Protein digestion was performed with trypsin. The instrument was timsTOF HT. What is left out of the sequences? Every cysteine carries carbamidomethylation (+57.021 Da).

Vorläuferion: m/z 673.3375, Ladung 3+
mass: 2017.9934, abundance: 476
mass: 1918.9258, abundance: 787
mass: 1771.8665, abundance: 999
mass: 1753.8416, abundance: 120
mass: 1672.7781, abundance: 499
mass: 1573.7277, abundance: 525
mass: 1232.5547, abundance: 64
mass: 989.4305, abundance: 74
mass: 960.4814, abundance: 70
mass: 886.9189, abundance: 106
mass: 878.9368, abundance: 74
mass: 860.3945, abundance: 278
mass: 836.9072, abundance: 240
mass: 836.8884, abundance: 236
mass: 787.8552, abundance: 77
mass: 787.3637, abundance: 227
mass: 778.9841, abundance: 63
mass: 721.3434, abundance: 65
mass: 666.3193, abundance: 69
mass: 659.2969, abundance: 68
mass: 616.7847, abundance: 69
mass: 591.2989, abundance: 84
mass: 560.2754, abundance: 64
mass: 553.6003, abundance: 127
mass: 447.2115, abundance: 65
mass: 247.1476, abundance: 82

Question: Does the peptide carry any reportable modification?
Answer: Yes, namely deamidation on N8.

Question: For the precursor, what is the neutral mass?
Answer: Evaluating 3 × (m/z − 1.00728) gives 2016.991 Da.

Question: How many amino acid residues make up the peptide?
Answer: It contains 17 residues.

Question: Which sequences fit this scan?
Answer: VFVVNQVN(deam)KEGQFDEHK (prob. 95%)

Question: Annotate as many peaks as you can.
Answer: 247.1476 b_2, 616.7847 y_10^2+, 666.3193 y_11^2+, 721.3434 y_12-H2O^2+, 787.3637 y_13^2+, 836.9072 y_14^2+, 860.3945 y_7, 989.4305 y_8, 1232.5547 y_10, 1573.7277 y_13, 1672.7781 y_14, 1753.8416 y_15-H2O, 1771.8665 y_15, 1918.9258 y_16, 2017.9934 precursor

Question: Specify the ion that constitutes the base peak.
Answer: The ion observed at m/z 1771.8665 is y_15. It represents the last 15 residues (VVNQVNKEGQFDEHK), charge 1+.

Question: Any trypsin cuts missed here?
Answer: It contains 1, located after K9.

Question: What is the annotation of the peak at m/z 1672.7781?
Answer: The signal at m/z 1672.7781 corresponds to y_14, namely the last 14 residues (VNQVNKEGQFDEHK), charge 1+.

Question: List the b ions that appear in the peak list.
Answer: b2.